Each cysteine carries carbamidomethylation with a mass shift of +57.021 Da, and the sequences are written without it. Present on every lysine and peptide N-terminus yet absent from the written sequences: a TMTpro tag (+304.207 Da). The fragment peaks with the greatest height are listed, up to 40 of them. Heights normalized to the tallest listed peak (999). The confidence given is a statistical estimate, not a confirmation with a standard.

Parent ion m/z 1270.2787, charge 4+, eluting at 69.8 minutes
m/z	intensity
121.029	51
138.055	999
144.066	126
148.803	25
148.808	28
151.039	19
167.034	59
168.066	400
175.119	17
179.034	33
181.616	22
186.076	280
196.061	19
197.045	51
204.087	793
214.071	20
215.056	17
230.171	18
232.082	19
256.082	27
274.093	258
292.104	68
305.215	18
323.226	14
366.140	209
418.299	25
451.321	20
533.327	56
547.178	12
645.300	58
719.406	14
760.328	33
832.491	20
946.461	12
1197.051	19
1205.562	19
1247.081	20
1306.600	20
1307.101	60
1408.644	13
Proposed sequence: not identified
Measured neutral mass: 5077.086 Da

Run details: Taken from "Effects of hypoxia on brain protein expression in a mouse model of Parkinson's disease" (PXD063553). Sample species: Mus musculus. Recorded for this sample: strain: C57BL/6J; material: substantia nigra; extract: phosphopeptide enrichment (Fe-NTA); method: TMTpro multiplex, Orbitrap LC-MS/MS; mixed conditions: alpha-synuclein monomer or preformed fibril injection, normoxia (21% oxygen) or hypoxia (11% oxygen). The digestion used trypsin. Ion dissociation was performed by HCD.